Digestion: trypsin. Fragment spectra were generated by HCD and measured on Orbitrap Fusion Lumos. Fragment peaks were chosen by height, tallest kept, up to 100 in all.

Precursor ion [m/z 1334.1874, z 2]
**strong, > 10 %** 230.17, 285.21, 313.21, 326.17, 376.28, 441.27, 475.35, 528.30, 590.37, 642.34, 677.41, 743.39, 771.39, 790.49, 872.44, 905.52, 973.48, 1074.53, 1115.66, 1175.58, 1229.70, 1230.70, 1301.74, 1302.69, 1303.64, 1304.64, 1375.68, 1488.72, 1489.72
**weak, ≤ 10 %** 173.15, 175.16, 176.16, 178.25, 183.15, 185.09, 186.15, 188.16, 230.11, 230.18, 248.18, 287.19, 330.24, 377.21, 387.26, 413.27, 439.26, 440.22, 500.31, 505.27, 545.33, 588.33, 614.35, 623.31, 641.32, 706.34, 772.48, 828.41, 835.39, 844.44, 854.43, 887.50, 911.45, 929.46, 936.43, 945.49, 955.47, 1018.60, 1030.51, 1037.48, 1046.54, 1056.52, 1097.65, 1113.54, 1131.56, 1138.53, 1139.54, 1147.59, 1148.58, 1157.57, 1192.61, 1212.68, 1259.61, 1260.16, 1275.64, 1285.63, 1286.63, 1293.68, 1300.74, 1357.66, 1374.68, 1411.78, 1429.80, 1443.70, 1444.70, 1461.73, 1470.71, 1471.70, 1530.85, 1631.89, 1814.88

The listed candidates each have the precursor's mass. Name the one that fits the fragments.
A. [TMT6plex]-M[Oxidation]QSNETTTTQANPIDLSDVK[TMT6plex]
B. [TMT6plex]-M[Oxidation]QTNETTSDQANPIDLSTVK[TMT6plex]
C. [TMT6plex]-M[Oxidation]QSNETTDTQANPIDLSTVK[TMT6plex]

A
Matched b and y ions stand at 17 for A, 5 for B and 8 for C.

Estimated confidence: confident
Fragment ions: y2 (475.35), tag ion (230.17), y1 (376.28), y5 (790.49), y8 (1115.66), b5-CH4SO (771.39), y4 (677.41), y6 (905.52), b6-CH4SO (872.44), b2-CH4SO (441.27), b4-CH4SO (642.34), internal PID (326.17), y3 (590.37), b7-CH4SO (973.48), b12-CH4SO M+1 (1489.72), b10-CH4SO M+1 (1304.64), b3-CH4SO (528.30), b12-CH4SO (1488.72), b8-CH4SO (1074.53), b10-CH4SO (1303.64), y9 M+1 (1230.70), y9 (1229.70), b9-CH4SO (1175.58), b11-CH4SO M+1 (1375.68), y10 M+1 (1301.74), b11-CH4SO (1374.68), b5 (835.39), b1 (377.21), y10 (1300.74), internal PIDLSD (641.32), internal NPID (440.22), b6 (936.43), y8-H2O (1097.65), b2 (505.27), b4 (706.34), y5-H2O (772.48), y6-H2O (887.50), b7 (1037.48), y9-NH3 (1212.68), internal PIDL (439.26), y11-NH3 (1411.78), b8 M+1 (1139.54), b8 (1138.53), y7 (1018.60)